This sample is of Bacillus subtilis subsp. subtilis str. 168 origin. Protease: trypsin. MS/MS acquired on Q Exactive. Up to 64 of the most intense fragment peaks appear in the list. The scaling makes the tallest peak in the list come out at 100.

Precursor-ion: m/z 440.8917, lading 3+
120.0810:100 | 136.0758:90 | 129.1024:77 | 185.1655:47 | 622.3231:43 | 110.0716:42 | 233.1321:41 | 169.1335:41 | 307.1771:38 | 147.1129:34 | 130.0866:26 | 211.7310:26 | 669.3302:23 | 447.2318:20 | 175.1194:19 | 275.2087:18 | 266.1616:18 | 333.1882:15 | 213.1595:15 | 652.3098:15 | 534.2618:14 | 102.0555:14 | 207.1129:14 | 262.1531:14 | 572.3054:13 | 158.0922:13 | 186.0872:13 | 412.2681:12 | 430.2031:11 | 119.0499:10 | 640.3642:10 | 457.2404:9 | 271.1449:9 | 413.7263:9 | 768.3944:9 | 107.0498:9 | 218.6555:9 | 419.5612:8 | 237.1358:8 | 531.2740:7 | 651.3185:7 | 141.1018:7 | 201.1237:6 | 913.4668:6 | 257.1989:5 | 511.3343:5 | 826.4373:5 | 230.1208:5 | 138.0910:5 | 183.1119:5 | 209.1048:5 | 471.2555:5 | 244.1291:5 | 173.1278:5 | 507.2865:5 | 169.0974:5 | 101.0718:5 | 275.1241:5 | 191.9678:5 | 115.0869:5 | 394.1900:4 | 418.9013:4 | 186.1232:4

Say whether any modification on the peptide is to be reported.
Yes (oxidation on M1).

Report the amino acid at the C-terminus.
Lysine (K).

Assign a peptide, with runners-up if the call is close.
M[+15.9949]LFSGEEVHKK
Estimated probability: 99%

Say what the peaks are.
E immonium 102.0555, H immonium 110.0716, F immonium 120.0810, y1-18 129.1024, y1-17 130.0866, y1 147.1129, a2 233.1321, y2-18 257.1989, y2 275.2087, y3 412.2681, y7(2+) 413.7263, precursor-64(3+) 419.5612, y8(2+) 457.2404, y4 511.3343, y7 826.4373, y8 913.4668

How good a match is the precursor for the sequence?
Referenced to the computed m/z of 440.8921, the error is -0.8 ppm.

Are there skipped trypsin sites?
Number missed: 1, directly after K10.

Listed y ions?
y1, y2, y3, y4, y7 and y8.

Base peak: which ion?
The identity of the m/z 120.0810 peak is F immonium: the immonium ion of phenylalanine.